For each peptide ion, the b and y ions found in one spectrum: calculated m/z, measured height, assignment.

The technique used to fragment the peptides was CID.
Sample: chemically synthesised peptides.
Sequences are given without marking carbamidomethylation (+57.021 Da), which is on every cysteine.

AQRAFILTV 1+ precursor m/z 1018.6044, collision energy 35
332.2180	10	y(3)
356.2041	49	b(3)
427.2412	20	b(4)
445.3021	9	y(4)
574.3096	36	b(5)
592.3705	5	y(5)
663.4076	1	y(6)
687.3937	62	b(6)
800.4777	93	b(7)
819.5087	48	y(7)
901.5254	100	b(8)
947.5673	12	y(8)

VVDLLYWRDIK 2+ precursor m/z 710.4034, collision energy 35
199.1441	1	b(2)
260.1969	26	y(2)
314.1711	14	b(3)
359.2057	1	y(5)²⁺
375.2238	2	y(3)
427.2551	8	b(4)
497.2794	2	y(7)²⁺
523.2951	1	b(8)²⁺
531.3250	9	y(4)
540.3392	7	b(5)
553.8215	32	y(8)²⁺
580.8086	3	b(9)²⁺
611.3350	22	y(9)²⁺
637.3506	1	b(10)²⁺
660.8691	8	y(10)²⁺
703.4025	2	b(6)
717.4042	17	y(5)
880.4676	52	y(6)
889.4818	2	b(7)
993.5516	21	y(7)
1045.5829	6	b(8)
1106.6357	5	y(8)
1160.6099	100	b(9)
1221.6626	11	y(9)
1273.6940	22	b(10)
1320.7311	1	y(10)

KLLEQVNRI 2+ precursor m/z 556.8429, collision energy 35
242.1863	9	b(2)
251.1608	1	y(4)²⁺
288.2030	5	y(2)
355.2704	11	b(3)
356.2236	6	b(6)²⁺
379.7114	1	y(6)²⁺
402.2459	23	y(3)
413.2451	1	b(7)²⁺
436.2534	2	y(7)²⁺
484.3130	14	b(4)
491.2956	46	b(8)²⁺
492.7955	9	y(8)²⁺
501.3144	21	y(4)
612.3715	7	b(5)
629.3729	52	y(5)
711.4399	9	b(6)
758.4155	60	y(6)
825.4828	4	b(7)
871.4996	100	y(7)
981.5840	1	b(8)
984.5837	58	y(8)

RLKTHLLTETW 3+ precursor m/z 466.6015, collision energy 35
205.0972	14	y(1)
250.1712	1	b(4)²⁺
270.1924	1	b(2)
306.1448	5	y(2)
318.7007	1	b(5)²⁺
375.2427	2	b(6)²⁺
398.2874	1	b(3)
431.7847	3	b(7)²⁺
435.1874	1	y(3)
450.2347	1	y(7)²⁺
482.3085	3	b(8)²⁺
499.3351	1	b(4)
536.2351	1	y(4)
546.8298	24	b(9)²⁺
564.8060	1	y(9)²⁺
597.3537	100	b(10)²⁺
621.3481	1	y(10)²⁺
636.3940	1	b(5)
649.3192	1	y(5)
749.4781	1	b(6)
762.4033	1	y(6)
862.5621	1	b(7)
899.4622	1	y(7)
963.6098	1	b(8)
1000.5098	1	y(8)
1092.6523	1	b(9)

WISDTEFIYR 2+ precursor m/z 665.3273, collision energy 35
300.1707	17	b(2)
338.1823	11	y(2)
364.1923	1	y(5)²⁺
387.2027	3	b(3)
414.7162	1	y(6)²⁺
451.2664	6	y(3)
472.2296	1	y(7)²⁺
502.2296	2	b(4)
515.7457	1	y(8)²⁺
572.2877	1	y(9)²⁺
598.3348	11	y(4)
603.2773	2	b(5)
727.3774	9	y(5)
732.3199	2	b(6)
828.4250	7	y(6)
879.3883	1	b(7)
943.4520	7	y(7)
992.4724	3	b(8)
1030.4840	100	y(8)
1143.5681	3	y(9)
1155.5356	1	b(9)

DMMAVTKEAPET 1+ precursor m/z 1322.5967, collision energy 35
378.1152	4	b(3)
417.1980	3	y(4)
449.1523	18	b(4)
546.2406	1	y(5)
548.2207	23	b(5)
649.2684	20	b(6)
674.3356	11	y(6)
775.3832	18	y(7)
777.3633	8	b(7)
874.4517	3	y(8)
906.4059	49	b(8)
945.4888	2	y(9)
977.4431	100	b(9)
1074.4958	2	b(10)
1076.5293	2	y(10)
1203.5385	6	b(11)
1207.5697	5	y(11)

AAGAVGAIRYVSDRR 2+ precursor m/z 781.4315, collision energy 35
271.1401	5	b(4)
331.2201	30	y(2)
370.2085	1	b(5)
384.2298	1	b(9)²⁺
427.2299	1	b(6)
446.2470	2	y(3)
465.7614	1	b(10)²⁺
476.2596	1	y(7)²⁺
498.2671	3	b(7)
515.2957	1	b(11)²⁺
533.2791	1	y(4)
568.3202	1	y(9)²⁺
596.8309	2	y(10)²⁺
611.3511	1	b(8)
616.3251	2	b(13)²⁺
632.3475	1	y(5)
646.3651	1	y(11)²⁺
681.8837	5	y(12)²⁺
694.3757	95	b(14)²⁺
710.3944	5	y(13)²⁺
767.4523	5	b(9)
795.4108	1	y(6)
930.5156	1	b(10)
951.5119	1	y(7)
1029.5840	3	b(11)
1064.5959	1	y(8)
1116.6160	2	b(12)
1135.6331	3	y(9)
1231.6429	100	b(13)
1387.7440	64	b(14)

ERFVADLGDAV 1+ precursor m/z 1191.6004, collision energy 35
433.2194	1	b(3)
474.2558	1	y(5)
532.2878	1	b(4)
589.2828	6	y(6)
603.3250	2	b(5)
660.3199	1	y(7)
718.3519	71	b(6)
759.3883	1	y(8)
831.4359	3	b(7)
888.4574	3	b(8)
906.4567	5	y(9)
1003.4843	100	b(9)
1062.5579	21	y(10)
1074.5215	7	b(10)

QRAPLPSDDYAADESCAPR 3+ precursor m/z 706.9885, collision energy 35
227.1321	1	b(4)²⁺
252.1234	1	y(4)²⁺
272.1717	31	y(2)
283.6741	2	b(5)²⁺
285.1670	3	b(2)
295.6394	1	y(5)²⁺
343.2088	20	y(3)
356.2041	2	b(3)
360.1607	1	y(6)²⁺
375.7165	2	b(7)²⁺
433.2299	4	b(8)²⁺
453.1927	4	y(8)²⁺
453.2568	4	b(4)
488.7113	8	y(9)²⁺
490.7434	8	b(9)²⁺
503.2395	37	y(4)
566.3409	46	b(5)
570.2429	8	y(10)²⁺
572.2751	45	b(10)²⁺
590.2715	60	y(5)
607.7936	99	b(11)²⁺
627.7564	6	y(11)²⁺
643.3122	83	b(12)²⁺
663.3937	6	b(6)
685.2699	5	y(12)²⁺
700.8257	2	b(13)²⁺
719.3141	28	y(6)
750.4257	2	b(7)
765.3470	43	b(14)²⁺
777.3123	49	y(14)²⁺
808.8630	39	b(15)²⁺
834.3411	73	y(7)
865.4526	5	b(8)
882.3807	4	y(16)²⁺
888.8783	20	b(16)²⁺
905.3782	71	y(8)
917.8992	4	y(17)²⁺
924.3969	100	b(17)²⁺
972.9233	2	b(18)²⁺
976.4153	38	y(9)
980.4796	9	b(9)
995.9498	1	y(18)²⁺
1139.4786	5	y(10)
1143.5430	8	b(10)
1214.5801	5	b(11)
1254.5055	4	y(11)
1285.6172	3	b(12)
1369.5325	1	y(12)
1400.6440	1	b(13)
1456.5645	1	y(13)
1529.6866	1	b(14)
1553.6173	1	y(14)

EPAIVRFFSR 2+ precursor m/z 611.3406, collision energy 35
175.1190	1	y(1)
227.1026	1	b(2)
262.1510	1	y(2)
298.1397	1	b(3)
333.7003	1	b(6)²⁺
406.2323	1	y(6)²⁺
409.2194	1	y(3)
411.2238	1	b(4)
462.7743	1	y(7)²⁺
480.7687	1	b(8)²⁺
498.2929	1	y(8)²⁺
510.2922	1	b(5)
546.8193	100	y(9)²⁺
556.2878	2	y(4)
666.3933	1	b(6)
712.3889	1	y(5)
811.4573	1	y(6)
813.4617	1	b(7)
924.5414	1	y(7)
960.5302	1	b(8)
995.5785	1	y(8)
1047.5621	2	b(9)
1092.6312	1	y(9)

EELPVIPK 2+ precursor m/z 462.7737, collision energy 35
147.1128	1	y(1)
244.1656	46	y(2)
259.0925	2	b(2)
277.1891	21	y(5)²⁺
333.7311	9	y(6)²⁺
357.2496	17	y(3)
372.1765	1	b(3)
398.2524	1	y(7)²⁺
456.3181	4	y(4)
553.3708	100	y(5)
568.2977	1	b(5)
666.4549	7	y(6)
681.3818	2	b(6)
778.4345	1	b(7)
795.4974	1	y(7)

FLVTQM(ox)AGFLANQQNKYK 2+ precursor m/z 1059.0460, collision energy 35
310.1761	5	y(2)
360.2282	2	b(3)
438.2711	7	y(3)
461.2758	2	b(4)
552.3140	19	y(4)
553.8013	9	y(9)²⁺
589.3344	15	b(5)
627.3355	8	y(10)²⁺
680.3726	19	y(5)
691.3647	3	y(12)²⁺
736.3698	12	b(6)
764.8824	12	y(13)²⁺
807.4069	11	b(7)
808.4312	27	y(6)
828.9117	10	y(14)²⁺
864.4284	10	b(8)
879.4356	97	y(15)²⁺
904.4616	10	b(16)²⁺
922.4741	55	y(7)
928.9698	39	y(16)²⁺
985.9933	55	b(17)²⁺
993.5112	100	y(8)
1011.4968	41	b(9)
1106.5953	72	y(9)
1124.5809	21	b(10)
1195.6180	16	b(11)
1253.6637	37	y(10)
1309.6609	8	b(12)
1310.6852	71	y(11)
1381.7223	44	y(12)
1437.7195	8	b(13)
1528.7577	24	y(13)
1565.7781	6	b(14)
1656.8163	9	y(14)
1679.8210	7	b(15)
1757.8639	12	y(15)
1807.9160	6	b(16)
1970.9792	4	b(17)

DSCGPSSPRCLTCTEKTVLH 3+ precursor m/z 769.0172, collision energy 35
235.1421	2	y(4)²⁺
269.1608	4	y(2)
299.1896	2	y(5)²⁺
363.0969	5	b(3)
368.2292	4	y(3)
414.2347	6	y(7)²⁺
420.1183	4	b(4)
469.2769	8	y(4)
494.2500	8	y(8)²⁺
517.1711	3	b(5)
552.7135	6	b(10)²⁺
597.3719	15	y(5)
601.3159	7	y(10)²⁺
604.2031	6	b(6)
609.2555	11	b(11)²⁺
681.3312	18	y(11)²⁺
691.2352	36	b(7)
726.4145	47	y(6)
739.7947	52	b(13)²⁺
759.3818	100	y(12)²⁺
788.2880	4	b(8)
790.3185	4	b(14)²⁺
807.9081	32	y(13)²⁺
827.4622	10	y(7)
851.4242	26	y(14)²⁺
854.8398	7	b(15)²⁺
894.9402	21	y(15)²⁺
943.4666	65	y(16)²⁺
944.3890	20	b(9)
969.4111	8	b(17)²⁺
971.9773	90	y(17)²⁺
987.4928	10	y(8)
1018.9454	17	b(18)²⁺
1051.9927	8	y(18)²⁺
1075.4874	48	b(19)²⁺
1088.5405	8	y(9)
1095.5087	1	y(19)²⁺
1104.4197	4	b(10)
1201.6245	1	y(10)
1217.5038	4	b(11)
1318.5514	4	b(12)
1361.6552	1	y(11)
1478.5822	2	b(13)
1517.7563	1	y(12)
1579.6298	2	b(14)
1708.6724	4	b(15)
1788.8732	1	y(15)
1836.7673	1	b(16)